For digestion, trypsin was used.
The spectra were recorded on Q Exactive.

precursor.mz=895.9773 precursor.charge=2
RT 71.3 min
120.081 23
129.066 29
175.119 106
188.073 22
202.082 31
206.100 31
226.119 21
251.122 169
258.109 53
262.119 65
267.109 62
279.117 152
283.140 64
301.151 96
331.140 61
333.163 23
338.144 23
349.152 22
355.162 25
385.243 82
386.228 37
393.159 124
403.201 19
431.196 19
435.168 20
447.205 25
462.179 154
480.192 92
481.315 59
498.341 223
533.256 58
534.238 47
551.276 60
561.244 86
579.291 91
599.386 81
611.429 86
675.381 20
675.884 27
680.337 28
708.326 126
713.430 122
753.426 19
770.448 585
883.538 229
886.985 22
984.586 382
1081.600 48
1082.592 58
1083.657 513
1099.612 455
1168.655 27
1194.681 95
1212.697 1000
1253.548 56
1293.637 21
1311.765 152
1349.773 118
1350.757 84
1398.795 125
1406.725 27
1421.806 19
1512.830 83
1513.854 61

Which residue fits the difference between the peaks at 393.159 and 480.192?
Measured gap 87.033 versus residue mass 87.032: a match to serine (S).

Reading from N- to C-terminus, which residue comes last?
Arginine (R).

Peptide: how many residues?
16 residues.

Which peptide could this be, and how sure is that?
MFNSVLDTIGNTPLIR - high

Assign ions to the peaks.
175.119 → y1+
498.341 → y4+
599.386 → y5+
713.430 → y6+
770.448 → y7+
883.538 → y8+
984.586 → y9+
1099.612 → y10+
1212.697 → y11+
1311.765 → y12+
1398.795 → y13+
1512.830 → y14+
279.117 → b2+
393.159 → b3+
480.192 → b4+
481.315 → y4-NH3+
753.426 → y7-NH3+
1081.600 → y10-H2O+
1082.592 → y10-NH3+
1194.681 → y11-H2O+
462.179 → b4-H2O+
561.244 → b5-H2O+
251.122 → a2+
202.082 → int(NS)
262.119 → int(FN)
283.140 → int(NSV-H2O)
301.151 → int(NSV)
331.140 → int(FNS-H2O)
349.152 → int(FNS)
120.081 → Imm-F

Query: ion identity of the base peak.
m/z 1212.697 is identified as y11+, representing the last 11 residues (LDTIGNTPLIR), charge 1+.

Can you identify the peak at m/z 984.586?
The peak at m/z 984.586 is the ion y9+, which here means the last 9 residues (TIGNTPLIR), charge 1+.

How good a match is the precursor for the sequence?
We calculate m/z 895.9771, so the error is +0.2 ppm.